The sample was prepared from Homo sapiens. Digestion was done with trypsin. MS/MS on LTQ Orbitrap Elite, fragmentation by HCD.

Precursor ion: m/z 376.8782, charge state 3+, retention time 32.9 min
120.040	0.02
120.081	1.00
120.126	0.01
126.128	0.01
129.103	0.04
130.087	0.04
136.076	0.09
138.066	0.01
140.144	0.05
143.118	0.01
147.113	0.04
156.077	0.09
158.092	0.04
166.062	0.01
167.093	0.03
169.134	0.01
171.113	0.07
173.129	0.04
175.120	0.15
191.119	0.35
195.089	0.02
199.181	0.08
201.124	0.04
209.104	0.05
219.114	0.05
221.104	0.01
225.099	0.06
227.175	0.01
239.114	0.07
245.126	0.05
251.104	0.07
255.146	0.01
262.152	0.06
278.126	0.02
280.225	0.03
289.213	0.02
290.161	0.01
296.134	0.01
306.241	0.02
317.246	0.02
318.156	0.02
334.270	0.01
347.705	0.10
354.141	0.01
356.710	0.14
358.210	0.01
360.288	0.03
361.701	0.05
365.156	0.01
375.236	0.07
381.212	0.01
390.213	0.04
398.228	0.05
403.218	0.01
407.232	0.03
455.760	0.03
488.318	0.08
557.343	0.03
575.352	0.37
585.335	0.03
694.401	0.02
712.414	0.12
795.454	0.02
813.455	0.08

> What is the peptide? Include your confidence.
AFPTHSLLSR
Estimated probability: 99%

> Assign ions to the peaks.
120.081 [imm(F)], 158.092 [y1-NH3], 173.129 [int. SL-CO], 175.120 [y1], 191.119 [a2], 199.181 [int. LL-CO], 201.124 [int. SL], 219.114 [b2], 221.104 [int. TH-H2O], 225.099 [int. HS], 227.175 [int. LL], 239.114 [int. TH], 245.126 [y2-NH3], 262.152 [y2], 347.705 [y6-H2O 2+], 356.710 [y6 2+], 358.210 [y3-NH3], 375.236 [y3], 398.228 [y7-H2O 2+], 407.232 [y7 2+], 455.760 [y8 2+], 488.318 [y4], 557.343 [y5-H2O], 575.352 [y5], 694.401 [y6-H2O], 712.414 [y6], 795.454 [y7-H2O], 813.455 [y7]

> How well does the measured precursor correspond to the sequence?
The calculated m/z comes out at 376.8769, for an error of +3.6 ppm.

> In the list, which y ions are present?
y1, y2, y3, y4, y5, y6, y7 and y8.

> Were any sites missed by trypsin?
None present.